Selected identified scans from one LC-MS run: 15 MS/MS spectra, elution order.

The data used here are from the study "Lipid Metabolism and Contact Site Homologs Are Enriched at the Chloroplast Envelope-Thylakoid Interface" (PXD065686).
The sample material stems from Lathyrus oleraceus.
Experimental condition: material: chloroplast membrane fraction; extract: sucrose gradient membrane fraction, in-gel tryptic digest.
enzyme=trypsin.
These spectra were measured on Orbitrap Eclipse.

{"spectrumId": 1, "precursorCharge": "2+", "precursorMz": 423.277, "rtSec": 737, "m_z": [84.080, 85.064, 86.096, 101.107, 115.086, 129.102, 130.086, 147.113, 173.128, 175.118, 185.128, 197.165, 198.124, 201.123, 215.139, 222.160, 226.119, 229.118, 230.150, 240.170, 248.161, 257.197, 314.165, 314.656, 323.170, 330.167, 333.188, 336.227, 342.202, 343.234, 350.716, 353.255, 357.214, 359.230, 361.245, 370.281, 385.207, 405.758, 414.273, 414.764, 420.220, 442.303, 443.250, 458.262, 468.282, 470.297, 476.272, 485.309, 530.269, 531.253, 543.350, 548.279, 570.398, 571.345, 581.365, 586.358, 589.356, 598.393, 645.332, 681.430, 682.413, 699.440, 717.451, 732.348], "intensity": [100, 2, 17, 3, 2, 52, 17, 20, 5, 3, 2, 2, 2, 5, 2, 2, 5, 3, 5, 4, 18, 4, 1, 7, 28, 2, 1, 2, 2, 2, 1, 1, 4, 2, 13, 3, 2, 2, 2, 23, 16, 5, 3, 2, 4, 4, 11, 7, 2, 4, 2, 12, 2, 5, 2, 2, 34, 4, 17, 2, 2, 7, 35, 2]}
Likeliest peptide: KKIDITK
Conf.: confident
Peak assignments: 84.080 Imm-K-17, 129.102 y1-18, 717.451 y6, 589.356 y5, 414.764 precursor-17^2, 147.113 y1, 248.161 y2, 86.096 Imm-L/I, 130.086 y1-17, 361.245 y3, 476.272 y4, 699.440 b6, 485.309 b4, 201.123 ID-28 internal, 571.345 y5-18, 230.150 y2-18, 470.297 KIDI internal, 257.197 b2, 598.393 b5, 468.282 b4-17, 357.214 KID internal, 240.170 b2-17, 229.118 ID internal, 101.107 a1, 370.281 b3, 443.250 IDIT internal, 414.273 precursor-18^2, 681.430 b6-18, 359.230 y6^2, 342.202 IDI internal, 458.262 y4-18, 330.167 DIT internal, 570.398 a5, 682.413 b6-17, 581.365 b5-17, 215.139 IT internal, 343.234 y3-18, 350.716 y6-17^2, 353.255 b3-17

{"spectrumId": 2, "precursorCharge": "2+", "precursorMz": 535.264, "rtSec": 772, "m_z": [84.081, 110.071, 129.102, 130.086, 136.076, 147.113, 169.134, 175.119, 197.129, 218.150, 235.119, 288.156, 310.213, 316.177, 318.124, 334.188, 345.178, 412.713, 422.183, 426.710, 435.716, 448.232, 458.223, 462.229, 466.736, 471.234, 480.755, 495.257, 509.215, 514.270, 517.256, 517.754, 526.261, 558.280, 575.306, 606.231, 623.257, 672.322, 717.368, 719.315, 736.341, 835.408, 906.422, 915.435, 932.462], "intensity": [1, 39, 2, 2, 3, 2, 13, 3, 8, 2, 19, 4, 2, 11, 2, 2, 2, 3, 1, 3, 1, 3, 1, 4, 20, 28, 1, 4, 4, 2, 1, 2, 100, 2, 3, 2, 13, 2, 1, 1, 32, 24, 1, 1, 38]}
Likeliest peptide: HPVINSSC(cam)R
Conf.: confident
Peak assignments: 526.261 precursor-18^2, 110.071 Imm-H, 932.462 y8, 736.341 y6, 835.408 y7, 466.736 y8^2, 235.119 b2, 169.134 PV-28 internal, 623.257 y5, 316.177 b3-18, 197.129 PV internal, 509.215 y4, 175.119 y1, 606.231 y5-17, 310.213 PVI internal, 334.188 b3, 318.124 y2-17, 719.315 y6-17, 915.435 y8-17, 422.183 y3, 717.368 b7-18, 458.223 y8-17^2

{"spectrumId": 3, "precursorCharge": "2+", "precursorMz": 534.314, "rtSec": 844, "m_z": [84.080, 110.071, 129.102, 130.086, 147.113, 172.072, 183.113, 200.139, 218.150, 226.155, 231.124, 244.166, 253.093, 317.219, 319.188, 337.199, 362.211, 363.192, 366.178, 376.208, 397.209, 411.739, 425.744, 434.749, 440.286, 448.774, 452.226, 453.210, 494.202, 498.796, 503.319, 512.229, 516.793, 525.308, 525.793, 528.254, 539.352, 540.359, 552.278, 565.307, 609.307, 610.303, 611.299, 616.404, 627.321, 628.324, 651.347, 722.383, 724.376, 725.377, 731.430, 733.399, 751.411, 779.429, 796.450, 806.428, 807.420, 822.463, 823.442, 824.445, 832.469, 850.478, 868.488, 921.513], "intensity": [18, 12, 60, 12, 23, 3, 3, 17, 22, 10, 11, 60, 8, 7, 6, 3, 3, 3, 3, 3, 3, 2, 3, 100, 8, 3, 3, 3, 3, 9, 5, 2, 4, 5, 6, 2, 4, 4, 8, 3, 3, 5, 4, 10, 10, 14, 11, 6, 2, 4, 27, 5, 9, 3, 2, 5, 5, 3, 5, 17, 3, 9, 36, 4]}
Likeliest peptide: AKHDLSVVAK
Conf.: confident
Peak assignments: 434.749 y8^2, 129.102 y1-18, 868.488 y8, 731.430 y7, 147.113 y1, 218.150 y2, 84.080 Imm-K-17, 200.139 b2, 110.071 Imm-H, 130.086 y1-17, 616.404 y6, 850.478 b8, 498.796 y9^2, 751.411 b7, 253.093 HD internal, 317.219 y3, 319.188 b3-18, 525.308 precursor-18^2, 503.319 y5, 733.399 b7-18, 921.513 b9, 452.226 b4, 565.307 b5, 425.744 b8^2, 832.469 b8-18, 376.208 b7^2, 366.178 HDL internal, 453.210 HDLS internal, 183.113 b2-17, 337.199 b3
Probable second peptide in the scan: GNNNKVPVPK, 2+, precursor 533.80. Ions: 172.072 b2, 244.166 y2, 440.286 y4, 528.254 b5, 539.352 y5, 627.321 b6, 724.376 b7, 823.442 b8

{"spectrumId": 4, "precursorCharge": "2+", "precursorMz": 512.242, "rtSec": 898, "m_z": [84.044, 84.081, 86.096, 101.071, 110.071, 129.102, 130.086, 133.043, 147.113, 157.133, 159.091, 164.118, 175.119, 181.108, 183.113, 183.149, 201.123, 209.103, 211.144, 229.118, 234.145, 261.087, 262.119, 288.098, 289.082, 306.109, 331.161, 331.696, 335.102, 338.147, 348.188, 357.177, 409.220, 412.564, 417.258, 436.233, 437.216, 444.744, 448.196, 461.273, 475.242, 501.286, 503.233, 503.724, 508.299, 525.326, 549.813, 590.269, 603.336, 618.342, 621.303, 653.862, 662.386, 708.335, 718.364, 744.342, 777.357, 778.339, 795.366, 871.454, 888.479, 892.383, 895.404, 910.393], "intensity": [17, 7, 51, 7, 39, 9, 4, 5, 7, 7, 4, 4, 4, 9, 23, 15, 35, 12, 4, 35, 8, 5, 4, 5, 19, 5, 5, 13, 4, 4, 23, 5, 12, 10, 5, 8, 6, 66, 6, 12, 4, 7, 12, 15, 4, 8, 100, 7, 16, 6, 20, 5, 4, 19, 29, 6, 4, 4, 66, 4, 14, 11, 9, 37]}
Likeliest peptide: LDSSC(cam)INSK
Conf.: confident
Peak assignments: 795.366 y7, 86.096 Imm-L/I, 910.393 y8, 229.118 b2, 201.123 a2, 348.188 y3, 621.303 y5, 708.335 y6, 503.724 precursor-17^2, 503.233 precursor-18^2, 461.273 y4, 892.383 y8-18, 129.102 y1-18, 234.145 y2, 84.081 Imm-K-17, 147.113 y1, 331.161 y3-17, 133.043 Imm-C(cam), 335.102 SSC(cam) internal, 777.357 y7-18, 130.086 y1-17, 778.339 y7-17
Probable second peptide in the scan: VEAHPIPEHPRPR, 3+, precursor 512.28. Ions: 175.119 y1, 437.216 b4, 525.326 y4, 662.386 y5, 888.479 y7

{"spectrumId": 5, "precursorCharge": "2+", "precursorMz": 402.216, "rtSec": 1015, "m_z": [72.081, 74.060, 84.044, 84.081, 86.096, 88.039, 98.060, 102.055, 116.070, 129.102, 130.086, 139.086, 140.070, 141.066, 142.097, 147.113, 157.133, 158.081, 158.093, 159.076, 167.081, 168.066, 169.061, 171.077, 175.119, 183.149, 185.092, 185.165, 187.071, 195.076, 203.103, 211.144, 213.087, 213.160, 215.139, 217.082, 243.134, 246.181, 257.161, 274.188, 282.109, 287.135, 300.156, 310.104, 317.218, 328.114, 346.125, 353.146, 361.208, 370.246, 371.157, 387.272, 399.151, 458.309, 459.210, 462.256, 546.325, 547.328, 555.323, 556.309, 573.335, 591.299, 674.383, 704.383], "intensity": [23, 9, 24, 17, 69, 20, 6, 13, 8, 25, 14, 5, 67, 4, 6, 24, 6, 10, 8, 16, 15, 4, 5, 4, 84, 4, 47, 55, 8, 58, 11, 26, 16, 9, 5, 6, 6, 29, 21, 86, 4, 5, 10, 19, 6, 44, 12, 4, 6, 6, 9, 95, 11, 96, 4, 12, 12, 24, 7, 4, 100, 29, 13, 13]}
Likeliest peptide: ETDALVR
Conf.: confident
Peak assignments: 573.335 y5, 458.309 y4, 387.272 y3, 274.188 y2, 175.119 y1, 86.096 Imm-L/I, 328.114 b3-18, 84.044 Imm-E-18, 72.081 Imm-V, 257.161 y2-17, 88.039 Imm-D, 213.087 b2-18, 159.076 DA-28 internal, 674.383 y6, 102.055 a1, 346.125 b3, 203.103 a2, 399.151 b4-18, 300.156 DAL internal, 74.060 Imm-T, 158.093 y1-17, 187.071 DA internal, 555.323 y5-18, 217.082 TD internal, 370.246 y3-17, 556.309 y5-17
Probable second peptide in the scan: VIETDVK, 2+, precursor 402.23. Ions: 147.113 y1, 213.160 b2, 246.181 y2, 361.208 y3, 462.256 y4, 591.299 y5, 704.383 y6

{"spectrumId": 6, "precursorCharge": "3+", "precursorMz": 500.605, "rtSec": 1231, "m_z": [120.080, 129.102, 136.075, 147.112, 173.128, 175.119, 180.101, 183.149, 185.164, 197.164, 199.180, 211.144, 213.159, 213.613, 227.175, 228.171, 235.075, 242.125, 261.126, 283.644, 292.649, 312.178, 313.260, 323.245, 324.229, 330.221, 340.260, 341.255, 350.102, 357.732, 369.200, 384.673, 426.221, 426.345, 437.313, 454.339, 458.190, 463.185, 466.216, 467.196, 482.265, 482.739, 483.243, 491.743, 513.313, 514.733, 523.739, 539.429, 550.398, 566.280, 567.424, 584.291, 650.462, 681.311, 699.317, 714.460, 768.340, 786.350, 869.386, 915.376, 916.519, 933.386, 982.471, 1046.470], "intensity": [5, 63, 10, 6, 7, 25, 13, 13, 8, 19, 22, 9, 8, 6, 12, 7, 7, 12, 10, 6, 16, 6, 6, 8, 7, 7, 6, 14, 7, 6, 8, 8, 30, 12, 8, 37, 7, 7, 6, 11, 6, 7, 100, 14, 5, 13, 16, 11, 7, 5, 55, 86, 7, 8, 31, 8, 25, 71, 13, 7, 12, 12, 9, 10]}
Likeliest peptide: KVLILM(ox)SDTGGGHR
Conf.: confident
Peak assignments: 483.243 y5, 584.291 y6, 786.350 y8, 567.424 b5, 454.339 b4, 699.317 y7, 426.221 y4, 768.340 y8-18, 175.119 y1, 199.180 LI-28 internal, 523.739 y10^2, 292.649 y6^2, 341.255 b3, 869.386 y9-64, 514.733 y10-18^2, 227.175 LI internal, 426.345 a4, 933.386 y9, 916.519 b8, 242.125 y5^2, 467.196 y9^2, 539.429 a5, 261.126 LM(ox) internal, 1046.470 y10, 982.471 y10-64, 211.144 b2-17, 384.673 y8-18^2, 323.245 b3-18, 213.159 VL internal, 369.200 y3, 714.460 b6, 437.313 b4-17, 185.164 VL-28 internal, 681.311 y7-18, 350.102 M(ox)SD internal, 550.398 b5-17, 463.185 LM(ox)SD internal, 458.190 y9-18^2, 228.171 b2, 650.462 b6-64, 915.376 y9-18, 324.229 b3-17, 235.075 M(ox)S internal, 313.260 a3, 357.732 b6^2, 283.644 y6-18^2, 312.178 y2, 213.613 y4^2, 466.216 y5-17, 340.260 LIL internal, 566.280 y6-18

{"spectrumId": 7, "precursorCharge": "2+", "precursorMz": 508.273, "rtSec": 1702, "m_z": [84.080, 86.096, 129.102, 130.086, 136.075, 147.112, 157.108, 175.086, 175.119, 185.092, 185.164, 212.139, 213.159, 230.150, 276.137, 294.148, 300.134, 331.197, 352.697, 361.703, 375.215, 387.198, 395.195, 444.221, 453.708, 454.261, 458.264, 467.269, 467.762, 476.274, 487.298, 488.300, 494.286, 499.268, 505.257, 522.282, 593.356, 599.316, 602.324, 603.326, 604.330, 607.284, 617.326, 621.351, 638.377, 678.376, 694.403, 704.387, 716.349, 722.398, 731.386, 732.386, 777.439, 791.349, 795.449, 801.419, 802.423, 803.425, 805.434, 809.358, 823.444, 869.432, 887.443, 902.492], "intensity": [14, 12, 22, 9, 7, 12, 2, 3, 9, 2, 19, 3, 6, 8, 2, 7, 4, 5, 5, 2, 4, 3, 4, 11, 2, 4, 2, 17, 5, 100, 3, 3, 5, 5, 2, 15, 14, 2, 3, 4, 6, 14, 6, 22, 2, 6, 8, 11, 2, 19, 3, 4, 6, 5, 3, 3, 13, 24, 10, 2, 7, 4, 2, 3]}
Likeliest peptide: RFAFVTM(ox)K
Conf.: confident
Peak assignments: 476.274 precursor-64^2, 129.102 y1-18, 621.351 b5, 722.398 b6, 522.282 b4, 84.080 Imm-K-17, 593.356 a5, 147.112 y1, 704.387 b6-18, 805.434 b7-64, 130.086 y1-17, 230.150 y2-64, 694.403 a6, 294.148 y2, 604.330 b5-17, 352.697 b6-18^2, 494.286 a4, 331.197 y3-64, 499.268 precursor-18^2, 395.195 y3, 375.215 b3, 869.432 b7, 361.703 b6^2, 276.137 y2-18, 505.257 b4-17

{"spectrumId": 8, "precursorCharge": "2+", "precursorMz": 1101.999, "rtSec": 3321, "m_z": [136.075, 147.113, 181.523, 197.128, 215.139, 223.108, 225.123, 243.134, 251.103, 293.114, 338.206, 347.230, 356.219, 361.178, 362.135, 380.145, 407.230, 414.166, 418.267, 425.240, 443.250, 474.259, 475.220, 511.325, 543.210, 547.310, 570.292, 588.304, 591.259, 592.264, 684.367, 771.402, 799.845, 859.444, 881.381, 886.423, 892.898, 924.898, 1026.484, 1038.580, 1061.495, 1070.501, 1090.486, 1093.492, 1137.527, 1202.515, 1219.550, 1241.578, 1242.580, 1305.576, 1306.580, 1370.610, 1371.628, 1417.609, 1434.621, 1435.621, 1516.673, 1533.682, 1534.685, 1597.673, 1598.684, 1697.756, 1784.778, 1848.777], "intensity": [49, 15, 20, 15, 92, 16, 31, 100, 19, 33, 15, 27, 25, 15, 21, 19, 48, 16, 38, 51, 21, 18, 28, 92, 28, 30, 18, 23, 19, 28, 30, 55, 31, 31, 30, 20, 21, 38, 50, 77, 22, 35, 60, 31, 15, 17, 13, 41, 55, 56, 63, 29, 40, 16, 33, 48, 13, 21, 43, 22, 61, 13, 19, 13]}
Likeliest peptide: ELISYYESQGM(ox)DSHEASLK
Conf.: confident
Peak assignments: 243.134 b2, 215.139 a2, 1306.580 y12 M+1, 1090.486 y10, 1305.576 y12, 1242.580 y12-64 M+1, 771.402 y7, 425.240 b4-18, 1026.484 y10-64, 136.075 Imm-Y, 1435.621 y13 M+1, 1241.578 y12-64, 418.267 y4, 1434.621 y13, 225.123 b2-18, 1093.492 precursor-17^2, 547.310 y5, 684.367 y6, 543.210 SYYE internal, 347.230 y3, 356.219 b3, 588.304 b5-18, 1597.673 y14, 1533.682 y14-64, 443.250 b4, 362.135 YES-18 internal, 886.423 y8, 380.145 YES internal, 414.166 SYY internal, 338.206 b3-18, 147.113 y1

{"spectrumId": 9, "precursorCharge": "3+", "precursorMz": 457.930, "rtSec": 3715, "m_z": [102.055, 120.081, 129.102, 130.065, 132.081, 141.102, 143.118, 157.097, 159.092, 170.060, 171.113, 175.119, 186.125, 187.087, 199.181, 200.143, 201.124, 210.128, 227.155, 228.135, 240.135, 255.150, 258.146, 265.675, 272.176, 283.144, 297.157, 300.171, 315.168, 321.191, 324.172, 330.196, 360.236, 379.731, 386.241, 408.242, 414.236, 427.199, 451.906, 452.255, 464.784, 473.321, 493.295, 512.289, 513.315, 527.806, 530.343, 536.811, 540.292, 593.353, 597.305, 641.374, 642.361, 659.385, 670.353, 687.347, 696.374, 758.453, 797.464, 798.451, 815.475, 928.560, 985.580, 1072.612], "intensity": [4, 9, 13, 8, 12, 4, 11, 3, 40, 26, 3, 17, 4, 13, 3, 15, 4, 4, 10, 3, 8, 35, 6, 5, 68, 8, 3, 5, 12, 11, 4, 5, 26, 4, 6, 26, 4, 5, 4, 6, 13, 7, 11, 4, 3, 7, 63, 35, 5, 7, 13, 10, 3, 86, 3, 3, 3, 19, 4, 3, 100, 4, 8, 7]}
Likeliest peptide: WISGIGVEGIGKR
Conf.: confident
Peak assignments: 815.475 y8, 659.385 y6, 272.176 a2, 530.343 y5, 159.092 Imm-W, 536.811 y11^2, 360.236 y3, 408.242 y8^2, 758.453 y7, 175.119 y1, 129.102 GV-28 internal, 464.784 y9^2, 315.168 SGIG internal, 143.118 GI-28 internal, 493.295 y10^2, 321.191 y6-18^2, 641.374 y6-18, 240.135 ISG-18 internal, 985.580 y10, 473.321 y4, 593.353 y12^2, 527.806 y11-18^2, 1072.612 y11, 258.146 ISG internal, 452.255 precursor-17^3, 265.675 y5^2, 330.196 y6^2, 300.171 b2, 928.560 y9, 379.731 y7^2, 102.055 Imm-E, 201.124 IS internal, 186.125 GK internal, 797.464 y8-18, 798.451 y8-17, 171.113 GI internal, 228.135 GIG internal, 642.361 y6-17, 513.315 y5-17, 157.097 GV internal

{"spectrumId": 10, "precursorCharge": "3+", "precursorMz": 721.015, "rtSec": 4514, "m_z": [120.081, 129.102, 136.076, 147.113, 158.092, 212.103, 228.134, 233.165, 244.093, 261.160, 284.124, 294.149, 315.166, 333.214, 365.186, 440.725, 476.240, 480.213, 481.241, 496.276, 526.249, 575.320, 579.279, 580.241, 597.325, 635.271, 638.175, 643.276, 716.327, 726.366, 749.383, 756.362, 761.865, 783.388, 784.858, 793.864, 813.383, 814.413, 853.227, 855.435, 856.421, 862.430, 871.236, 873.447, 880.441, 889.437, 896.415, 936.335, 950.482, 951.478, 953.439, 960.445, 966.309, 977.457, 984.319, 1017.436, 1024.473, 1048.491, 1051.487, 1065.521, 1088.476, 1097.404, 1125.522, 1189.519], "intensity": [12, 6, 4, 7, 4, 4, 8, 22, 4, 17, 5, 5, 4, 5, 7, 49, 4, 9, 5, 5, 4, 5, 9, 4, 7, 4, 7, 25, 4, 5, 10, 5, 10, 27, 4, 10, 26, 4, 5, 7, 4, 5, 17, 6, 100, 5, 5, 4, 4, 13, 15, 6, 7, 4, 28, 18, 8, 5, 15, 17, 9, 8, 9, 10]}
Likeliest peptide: LFINSPGGSVTAGM(ox)GIYDAM(ox)K
Conf.: confident
Peak assignments: 813.383 y7, 643.276 y5, 233.165 a2, 1017.436 y9, 261.160 b2, 953.439 y9-64, 120.081 Imm-F, 1189.519 y11, 793.864 y16^2, 761.865 y16-64^2, 749.383 y7-64, 579.279 y5-64, 1125.522 y11-64, 1088.476 y10, 480.213 y4, 1024.473 y20^2, 365.186 y3, 147.113 y1, 855.435 b9-18, 873.447 b9, 129.102 y1-18, 896.415 y8-64, 294.149 y2, 575.320 b5, 756.362 y6, 136.076 Imm-Y, 315.166 INS internal, 784.858 y16-18^2, 212.103 PGG internal, 856.421 b9-17

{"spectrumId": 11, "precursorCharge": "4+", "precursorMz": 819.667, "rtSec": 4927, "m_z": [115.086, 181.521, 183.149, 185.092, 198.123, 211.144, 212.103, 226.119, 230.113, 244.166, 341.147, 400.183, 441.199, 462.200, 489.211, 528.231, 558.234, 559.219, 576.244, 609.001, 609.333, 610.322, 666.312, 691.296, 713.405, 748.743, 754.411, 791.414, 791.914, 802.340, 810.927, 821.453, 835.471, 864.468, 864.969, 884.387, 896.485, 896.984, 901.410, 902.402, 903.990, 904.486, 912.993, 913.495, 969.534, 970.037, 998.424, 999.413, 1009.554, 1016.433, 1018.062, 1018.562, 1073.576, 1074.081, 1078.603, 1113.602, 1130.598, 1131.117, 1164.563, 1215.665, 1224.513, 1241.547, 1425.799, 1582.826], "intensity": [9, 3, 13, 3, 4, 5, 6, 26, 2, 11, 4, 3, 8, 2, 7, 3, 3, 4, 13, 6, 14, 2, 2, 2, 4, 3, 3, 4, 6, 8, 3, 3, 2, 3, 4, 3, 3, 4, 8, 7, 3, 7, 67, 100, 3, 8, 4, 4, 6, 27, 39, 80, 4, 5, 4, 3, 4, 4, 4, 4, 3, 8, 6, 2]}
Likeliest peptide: NPNYSPEVDPQPLPSTNPIHSRPIFSFPK
Conf.: confident
Peak assignments: 913.495 y16^2 M+1, 1018.562 y18^2 M+1, 912.993 y16^2, 1018.062 y18^2, 1016.433 b9, 226.119 PQ internal, 576.244 b5, 183.149 PL-28 internal, 244.166 y2, 802.340 b7, 441.199 PEVD internal, 901.410 b8, 1241.547 b11, 904.486 y16-17^2, 489.211 b4, 1425.799 y12, 212.103 b2, 609.001 y16^3, 1009.554 y18-17^2, 1074.081 y19-17^2 M+1, 211.144 PL internal, 341.147 DPQ internal, 559.219 b5-17, 864.969 y15^2 M+1, 1215.665 y10, 713.405 y12^2, 999.413 b9-17, 1078.603 y9, 998.424 b9-18, 1073.576 y19-17^2, 198.123 PQ-28 internal, 558.234 b5-18, 969.534 y17^2, 864.468 y15^2, 1224.513 b11-17, 884.387 b8-17, 903.990 y16-18^2, 400.183 PSTN internal, 185.092 SP internal, 610.322 PLPSTN internal, 666.312 PEVDPQ internal, 462.200 PNYS internal, 835.471 y7

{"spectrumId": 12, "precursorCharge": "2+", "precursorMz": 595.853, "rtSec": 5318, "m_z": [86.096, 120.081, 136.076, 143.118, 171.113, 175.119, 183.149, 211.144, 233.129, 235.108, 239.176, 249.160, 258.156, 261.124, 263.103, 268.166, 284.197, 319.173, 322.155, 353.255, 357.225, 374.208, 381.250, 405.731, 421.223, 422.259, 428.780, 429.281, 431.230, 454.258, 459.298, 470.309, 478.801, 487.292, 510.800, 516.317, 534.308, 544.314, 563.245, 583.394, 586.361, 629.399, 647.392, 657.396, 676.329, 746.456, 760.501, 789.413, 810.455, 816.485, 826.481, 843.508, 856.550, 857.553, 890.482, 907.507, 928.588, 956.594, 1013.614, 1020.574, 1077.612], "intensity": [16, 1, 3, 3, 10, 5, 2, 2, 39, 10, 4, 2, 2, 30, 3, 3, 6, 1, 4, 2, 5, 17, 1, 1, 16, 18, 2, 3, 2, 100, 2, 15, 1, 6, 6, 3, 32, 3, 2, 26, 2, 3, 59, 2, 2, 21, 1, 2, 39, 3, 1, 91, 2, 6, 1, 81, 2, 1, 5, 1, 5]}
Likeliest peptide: LGLPYLLVM(ox)R
Conf.: confident
Peak assignments: 454.258 y7^2, 843.508 y7-64, 907.507 y7, 647.392 y5, 233.129 PY-28 internal, 810.455 y6, 534.308 y4, 261.124 PY internal, 583.394 y5-64, 746.456 y6-64, 422.259 y7-64^2, 374.208 LPY internal, 86.096 Imm-L/I, 421.223 y3, 470.309 y4-64, 171.113 b2, 510.800 y8^2, 284.197 b3, 487.292 LPYL internal, 1013.614 y9-64, 357.225 y3-64, 1077.612 y9, 175.119 y1, 322.155 y2, 143.118 a2, 544.314 b5, 516.317 a5, 136.076 Imm-Y, 268.166 GLP internal, 629.399 a6, 586.361 PYLLV internal, 657.396 b6, 183.149 LP-28 internal, 431.230 GLPY internal, 353.255 a4, 211.144 LP internal, 258.156 y2-64, 478.801 y8-64^2, 956.594 y8-64, 890.482 y7-17, 381.250 b4, 405.731 y6^2

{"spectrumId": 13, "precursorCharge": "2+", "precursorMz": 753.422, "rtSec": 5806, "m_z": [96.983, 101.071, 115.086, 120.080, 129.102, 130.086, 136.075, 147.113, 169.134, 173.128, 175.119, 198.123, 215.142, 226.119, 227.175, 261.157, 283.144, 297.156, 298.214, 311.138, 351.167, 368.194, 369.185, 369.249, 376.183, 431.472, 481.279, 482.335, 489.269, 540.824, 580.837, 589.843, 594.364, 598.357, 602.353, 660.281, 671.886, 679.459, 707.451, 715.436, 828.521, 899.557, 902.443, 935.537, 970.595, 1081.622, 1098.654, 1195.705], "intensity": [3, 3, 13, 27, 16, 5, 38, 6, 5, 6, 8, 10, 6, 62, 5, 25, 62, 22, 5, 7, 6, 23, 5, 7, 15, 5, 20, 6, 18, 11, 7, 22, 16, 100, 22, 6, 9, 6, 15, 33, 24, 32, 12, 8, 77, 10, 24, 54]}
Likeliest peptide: YFPQAAILLLDNK
Conf.: confident
Peak assignments: 598.357 y11^2, 970.595 y9, 283.144 a2, 226.119 PQ internal, 1195.705 y11, 136.075 Imm-Y, 715.436 y6, 899.557 y8, 120.080 Imm-F, 261.157 y2, 828.521 y7, 1098.654 y10, 368.194 PQAA internal, 589.843 y11-17^2, 297.156 PQA internal, 602.353 y5, 481.279 PQAAI internal, 489.269 y4, 594.364 PQAAIL internal, 129.102 y1-18, 376.183 y3, 540.824 y10-18^2, 1081.622 y10-17, 198.123 PQ-28 internal, 671.886 y12^2, 311.138 b2, 369.249 AAIL internal, 147.113 y1, 227.175 IL internal, 298.214 AIL internal, 130.086 y1-17, 101.071 Imm-Q

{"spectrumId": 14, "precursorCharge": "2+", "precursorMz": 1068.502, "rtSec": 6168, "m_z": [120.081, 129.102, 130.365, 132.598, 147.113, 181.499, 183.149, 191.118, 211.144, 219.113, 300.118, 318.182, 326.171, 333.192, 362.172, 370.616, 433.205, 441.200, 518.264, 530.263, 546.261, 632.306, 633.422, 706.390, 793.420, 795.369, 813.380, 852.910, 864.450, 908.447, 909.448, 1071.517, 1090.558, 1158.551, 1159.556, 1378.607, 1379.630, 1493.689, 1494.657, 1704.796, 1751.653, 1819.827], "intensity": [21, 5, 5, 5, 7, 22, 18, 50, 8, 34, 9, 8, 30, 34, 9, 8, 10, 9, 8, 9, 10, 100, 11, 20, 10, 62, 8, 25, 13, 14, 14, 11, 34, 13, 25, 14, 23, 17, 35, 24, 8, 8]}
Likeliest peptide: AFVDPIDGYSYIYPSDWK
Conf.: confident
Peak assignments: 632.306 y5, 795.369 y6, 191.118 a2, 333.192 y2, 219.113 b2, 326.171 DPI internal, 120.081 Imm-F, 183.149 PI-28 internal, 909.448 y7 M+1, 908.447 y7, 1158.551 y9, 1071.517 y8, 433.205 b4, 362.172 FVD internal, 530.263 b5, 300.118 PSD internal, 441.200 DPID internal, 318.182 b3, 211.144 PI internal, 147.113 y1, 129.102 y1-18

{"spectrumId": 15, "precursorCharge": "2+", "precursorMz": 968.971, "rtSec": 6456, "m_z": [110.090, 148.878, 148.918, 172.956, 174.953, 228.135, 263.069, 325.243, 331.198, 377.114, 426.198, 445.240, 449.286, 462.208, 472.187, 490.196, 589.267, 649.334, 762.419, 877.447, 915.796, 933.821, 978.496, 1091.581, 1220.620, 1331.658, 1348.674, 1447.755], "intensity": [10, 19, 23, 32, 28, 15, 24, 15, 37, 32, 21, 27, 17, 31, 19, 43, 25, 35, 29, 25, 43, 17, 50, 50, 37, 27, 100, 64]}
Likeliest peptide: DM(ox)GGLVQELTDLGFNPSK
Conf.: confident
Peak assignments: 1348.674 y12, 1447.755 y13, 1091.581 y10, 978.496 y9, 490.196 b5, 331.198 y3, 1220.620 y11, 649.334 y6, 377.114 b4, 762.419 y7, 1331.658 y12-17, 445.240 y4, 877.447 y8, 589.267 b6, 263.069 b2, 426.198 b5-64, 472.187 b5-18, 228.135 VQ internal